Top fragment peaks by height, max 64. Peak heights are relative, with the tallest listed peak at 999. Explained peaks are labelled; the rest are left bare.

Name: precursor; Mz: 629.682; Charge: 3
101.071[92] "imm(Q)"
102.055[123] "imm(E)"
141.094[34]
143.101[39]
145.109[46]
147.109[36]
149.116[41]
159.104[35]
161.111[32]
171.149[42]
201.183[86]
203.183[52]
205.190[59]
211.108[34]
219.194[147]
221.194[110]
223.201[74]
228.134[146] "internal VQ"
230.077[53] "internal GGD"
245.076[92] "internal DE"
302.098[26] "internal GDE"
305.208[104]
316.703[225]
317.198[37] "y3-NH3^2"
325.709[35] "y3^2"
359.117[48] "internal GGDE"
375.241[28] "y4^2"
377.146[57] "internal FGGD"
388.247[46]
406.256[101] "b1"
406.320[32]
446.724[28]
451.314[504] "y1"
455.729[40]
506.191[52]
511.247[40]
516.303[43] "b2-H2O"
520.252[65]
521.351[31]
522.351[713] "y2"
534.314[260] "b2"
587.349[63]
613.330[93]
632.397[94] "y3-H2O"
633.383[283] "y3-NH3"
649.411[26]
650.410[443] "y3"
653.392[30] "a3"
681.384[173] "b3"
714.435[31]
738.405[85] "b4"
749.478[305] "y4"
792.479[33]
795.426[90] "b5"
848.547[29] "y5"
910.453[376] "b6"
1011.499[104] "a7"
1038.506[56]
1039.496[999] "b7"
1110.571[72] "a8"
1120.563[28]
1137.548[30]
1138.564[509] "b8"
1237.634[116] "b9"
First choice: (itraq8)-TQFGGDEVVQAK(itraq8)
Est. probability: 99%
PTMs: an iTRAQ 8-plex tag on the N-terminus and an iTRAQ 8-plex tag on K12 | Monoisotopic mass: 1886.0359 Da | Explained intensity: 76% | Taxon: Phaeodactylum tricornutum | Observed mass: 1886.024 Da

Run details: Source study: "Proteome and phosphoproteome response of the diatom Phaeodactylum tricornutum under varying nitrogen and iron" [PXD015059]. Taxonomy: Phaeodactylum tricornutum. The sample: material: cells. Digestion was done with trypsin. Mass spectrometer: LTQ Orbitrap Velos.